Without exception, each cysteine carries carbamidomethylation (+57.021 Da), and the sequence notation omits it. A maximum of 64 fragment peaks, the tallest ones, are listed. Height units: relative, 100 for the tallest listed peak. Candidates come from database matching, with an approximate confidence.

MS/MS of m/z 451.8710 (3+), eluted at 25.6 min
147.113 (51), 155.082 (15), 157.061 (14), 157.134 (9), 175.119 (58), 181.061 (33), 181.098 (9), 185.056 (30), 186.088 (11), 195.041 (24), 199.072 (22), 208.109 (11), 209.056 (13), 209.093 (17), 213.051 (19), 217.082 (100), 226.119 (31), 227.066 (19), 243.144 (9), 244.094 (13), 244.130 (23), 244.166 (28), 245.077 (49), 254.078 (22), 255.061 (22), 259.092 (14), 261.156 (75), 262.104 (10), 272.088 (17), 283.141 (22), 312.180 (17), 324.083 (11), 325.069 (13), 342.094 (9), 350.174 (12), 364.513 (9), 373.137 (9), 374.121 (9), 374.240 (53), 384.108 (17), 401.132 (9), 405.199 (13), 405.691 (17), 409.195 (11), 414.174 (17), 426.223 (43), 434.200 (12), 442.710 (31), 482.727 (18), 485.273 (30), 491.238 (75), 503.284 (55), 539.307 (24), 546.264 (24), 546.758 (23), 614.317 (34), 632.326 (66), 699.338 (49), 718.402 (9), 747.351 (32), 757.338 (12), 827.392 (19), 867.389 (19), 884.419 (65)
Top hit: DEQPGQCINHR, 99%
PTMs: only the fixed ones
Chemical formula: C53H84N20O20S
Theoretical neutral mass: 1352.5891 Da
Mass error: +1.5 ppm
Precursor neutral mass: 1352.591 Da
Residues whose order the peaks leave open: D1-E2
Peak identities: 155.08 = int(PG); 175.12 = y1; 186.09 = int(GQ); 217.08 = a2; 226.12 = int(QP); 227.07 = b2-H2O; 245.08 = b2; 283.14 = int(QPG); 312.18 = y2; 350.17 = y5++; 373.14 = b3; 405.69 = y6-NH3++; 409.20 = y3-NH3; 426.22 = y3; 434.20 = y7-NH3++; 442.71 = y7++; 482.73 = y8-NH3++; 491.24 = y8++; 539.31 = y4; 546.76 = y9-NH3++; 699.34 = y5; 827.39 = y6; 867.39 = y7-NH3; 884.42 = y7

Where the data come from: The sample material stems from Bombyx mori. Sample conditions: material: whole animal; time: pupa, day 3 post-pupation; stage: pupa. For digestion, trypsin was used. Fragmentation was carried out by HCD, with Orbitrap Exploris 480 as the instrument.